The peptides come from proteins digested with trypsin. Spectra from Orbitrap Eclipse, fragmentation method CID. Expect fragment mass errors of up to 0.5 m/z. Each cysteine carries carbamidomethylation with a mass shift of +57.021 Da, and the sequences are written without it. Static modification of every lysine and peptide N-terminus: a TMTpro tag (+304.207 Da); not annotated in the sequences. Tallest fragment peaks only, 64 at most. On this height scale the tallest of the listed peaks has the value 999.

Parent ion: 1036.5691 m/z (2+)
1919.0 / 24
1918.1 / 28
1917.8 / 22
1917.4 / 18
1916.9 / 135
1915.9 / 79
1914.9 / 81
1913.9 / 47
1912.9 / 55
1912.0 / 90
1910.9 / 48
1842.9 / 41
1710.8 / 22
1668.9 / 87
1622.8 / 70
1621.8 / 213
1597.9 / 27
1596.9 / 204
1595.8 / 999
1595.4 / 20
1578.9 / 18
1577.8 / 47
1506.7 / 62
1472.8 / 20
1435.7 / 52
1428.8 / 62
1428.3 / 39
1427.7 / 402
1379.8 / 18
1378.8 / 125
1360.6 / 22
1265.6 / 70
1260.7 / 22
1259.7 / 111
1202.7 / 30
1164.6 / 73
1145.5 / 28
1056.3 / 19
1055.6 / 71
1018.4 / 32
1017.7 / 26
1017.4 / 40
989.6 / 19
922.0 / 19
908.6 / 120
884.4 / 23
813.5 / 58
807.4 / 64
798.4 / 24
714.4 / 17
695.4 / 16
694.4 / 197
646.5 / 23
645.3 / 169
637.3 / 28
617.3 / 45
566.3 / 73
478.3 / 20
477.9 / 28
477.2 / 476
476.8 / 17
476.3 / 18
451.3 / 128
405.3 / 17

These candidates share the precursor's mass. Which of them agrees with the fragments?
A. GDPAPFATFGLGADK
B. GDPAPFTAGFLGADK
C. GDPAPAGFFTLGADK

Choice C, GDPAPAGFFTLGADK. Tally of matched b and y ions: 17 for A, 17 for B and 24 for C.

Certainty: very strong
Peak assignments: y13 1595.8, b2 477.2, y11 1427.7, b14 1621.8, y13 M+1 1596.9, y4 694.4, b4 645.3, y1 451.3, b11 1378.8, y6 908.6, y9 1259.7, b9 1164.6, y2 566.3, y7 1055.6, b14 M+1 1622.8, b10 1265.6, y5 807.4, b13 1506.7, b6 813.5, b12 1435.7, y13-H2O 1577.8, a4 617.3, b8 1017.4, y8 1202.7, y3 637.3, y13++ 798.4, y14 1710.8, y9 M+1 1260.7, b11-H2O 1360.6, b11 M+1 1379.8, y4 M+1 695.4